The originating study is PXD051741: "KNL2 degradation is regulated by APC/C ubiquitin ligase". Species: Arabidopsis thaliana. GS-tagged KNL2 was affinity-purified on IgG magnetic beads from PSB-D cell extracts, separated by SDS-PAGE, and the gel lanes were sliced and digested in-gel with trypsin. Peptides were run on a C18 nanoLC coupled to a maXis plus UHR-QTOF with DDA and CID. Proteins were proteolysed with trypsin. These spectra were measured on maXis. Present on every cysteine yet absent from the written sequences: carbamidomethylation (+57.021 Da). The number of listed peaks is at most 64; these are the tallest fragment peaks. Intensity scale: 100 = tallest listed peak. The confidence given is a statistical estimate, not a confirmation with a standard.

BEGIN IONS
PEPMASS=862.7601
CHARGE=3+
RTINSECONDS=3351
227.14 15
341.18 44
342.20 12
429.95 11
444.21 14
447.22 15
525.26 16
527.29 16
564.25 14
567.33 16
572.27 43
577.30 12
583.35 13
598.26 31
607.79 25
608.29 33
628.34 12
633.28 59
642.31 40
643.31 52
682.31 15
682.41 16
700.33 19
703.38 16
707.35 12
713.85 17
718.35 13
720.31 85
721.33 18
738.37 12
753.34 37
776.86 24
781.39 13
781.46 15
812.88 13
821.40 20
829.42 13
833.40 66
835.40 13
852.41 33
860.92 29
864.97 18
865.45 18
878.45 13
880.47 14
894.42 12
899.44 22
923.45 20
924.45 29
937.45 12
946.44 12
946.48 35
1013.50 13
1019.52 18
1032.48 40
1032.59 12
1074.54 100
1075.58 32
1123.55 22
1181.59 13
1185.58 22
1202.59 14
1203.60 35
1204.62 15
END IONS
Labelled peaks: 447.22 y4, 633.28 y6 +GE, 720.31 y7 +S, 833.40 y8 +L, 946.48 y9 +I, 1074.54 y11 +GA, 1202.59 y12 +Q, 1123.55 y23 2+, 227.14 b2 +[Delta:H(2)C(2)]-SI, 341.18 b3 +N, 682.31 b6 +PDE, 753.34 b7 +A, 852.41 b8 +V, 923.45 b9 +A, 1185.58 y12-NH3
Best candidate: [Delta:H(2)C(2)]-SINPDEAVAYGAAVQGAILSGEGNEK
Match confidence: 0.80
Measured neutral mass: 2585.258 Da